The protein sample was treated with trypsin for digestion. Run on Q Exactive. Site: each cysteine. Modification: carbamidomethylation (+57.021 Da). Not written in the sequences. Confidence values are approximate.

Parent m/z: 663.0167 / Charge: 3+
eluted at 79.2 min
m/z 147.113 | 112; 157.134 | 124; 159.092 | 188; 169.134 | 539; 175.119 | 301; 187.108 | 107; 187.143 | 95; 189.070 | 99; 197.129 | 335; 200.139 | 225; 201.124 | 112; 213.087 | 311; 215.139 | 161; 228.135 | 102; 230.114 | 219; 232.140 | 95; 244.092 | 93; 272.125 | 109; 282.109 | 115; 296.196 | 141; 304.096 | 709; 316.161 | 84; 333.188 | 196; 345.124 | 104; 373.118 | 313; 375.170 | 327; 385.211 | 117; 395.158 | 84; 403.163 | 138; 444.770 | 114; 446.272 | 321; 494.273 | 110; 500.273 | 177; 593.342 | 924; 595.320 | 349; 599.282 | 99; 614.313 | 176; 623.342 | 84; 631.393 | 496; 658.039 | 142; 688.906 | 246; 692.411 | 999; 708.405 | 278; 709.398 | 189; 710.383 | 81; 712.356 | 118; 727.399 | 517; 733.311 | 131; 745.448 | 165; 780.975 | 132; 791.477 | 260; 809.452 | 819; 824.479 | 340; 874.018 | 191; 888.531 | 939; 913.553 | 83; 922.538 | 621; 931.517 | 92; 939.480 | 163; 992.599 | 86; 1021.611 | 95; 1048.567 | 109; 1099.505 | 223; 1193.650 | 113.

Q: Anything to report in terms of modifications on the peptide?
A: No, there is none to report.

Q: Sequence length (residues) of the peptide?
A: Number of residues: 17.

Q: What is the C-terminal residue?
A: R, arginine.

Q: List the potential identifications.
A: {"NLKEELPDCPVVFLTGR": 0.99}

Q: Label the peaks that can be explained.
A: y1 +R at 175.119, y2 +G at 232.140, y3 +T at 333.188, y4 +L at 446.272, y5 +F at 593.342, y6 +V at 692.411, y7 +V at 791.477, y8 +P at 888.531, y8^2+ at 444.770, y9 +C at 1048.567, b2 +NL at 228.135, b5 +KEE at 614.313, b6 +L at 727.399, b8 +PD at 939.480, b9 +C at 1099.505, y3-NH3 at 316.161, a2 at 200.139, internal PVV at 296.196, internal PDC at 373.118, internal LKEE at 500.273